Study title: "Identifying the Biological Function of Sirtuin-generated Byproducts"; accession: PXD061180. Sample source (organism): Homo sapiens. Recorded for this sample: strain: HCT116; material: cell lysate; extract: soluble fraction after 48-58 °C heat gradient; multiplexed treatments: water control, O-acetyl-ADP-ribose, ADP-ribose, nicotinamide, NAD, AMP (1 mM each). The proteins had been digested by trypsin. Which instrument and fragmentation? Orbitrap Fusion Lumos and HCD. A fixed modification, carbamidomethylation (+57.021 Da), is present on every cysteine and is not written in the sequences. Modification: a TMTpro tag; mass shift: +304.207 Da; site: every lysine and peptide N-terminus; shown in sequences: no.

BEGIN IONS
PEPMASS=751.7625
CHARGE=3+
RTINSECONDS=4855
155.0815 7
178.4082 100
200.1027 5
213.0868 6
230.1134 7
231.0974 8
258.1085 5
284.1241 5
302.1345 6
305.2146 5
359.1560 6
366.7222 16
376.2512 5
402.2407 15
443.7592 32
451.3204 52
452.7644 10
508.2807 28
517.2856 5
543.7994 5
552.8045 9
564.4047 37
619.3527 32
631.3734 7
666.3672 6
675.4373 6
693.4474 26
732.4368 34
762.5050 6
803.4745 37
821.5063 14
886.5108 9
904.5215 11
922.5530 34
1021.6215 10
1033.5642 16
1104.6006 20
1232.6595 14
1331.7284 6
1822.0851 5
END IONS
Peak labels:
y1 +K: 451.3204
y2 +L: 564.4047
y3 +E: 693.4474
y4 +Q: 821.5063
y5 +T: 922.5530
y6 +V: 1021.6215
b1 +A: 376.2512
b3 +GW: 619.3527
b4 +L: 732.4368
b5 +A: 803.4745
b6 +T: 904.5215
b7 +E: 1033.5642
b8 +A: 1104.6006
b9 +Q: 1232.6595
b10 +V: 1331.7284
y3-H2O: 675.4373
b6-H2O: 886.5108
internal AQ: 200.1027
internal TE-H2O: 213.0868
internal TQ: 230.1134
internal TE: 231.0974
internal QE: 258.1085
internal ATE-H2O: 284.1241
internal ATE: 302.1345
internal TQE: 359.1560
whole tag: 305.2146
Sequence: AGWLATEAQVTQELK (confidence 0.99)
Modifications: only the fixed ones
Molecular formula: C89[13C]14H167N21[15N]4O30
Precursor mass error: -0.2 ppm
Matched intensity: 62%
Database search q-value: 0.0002
Observed mass: 2252.266 Da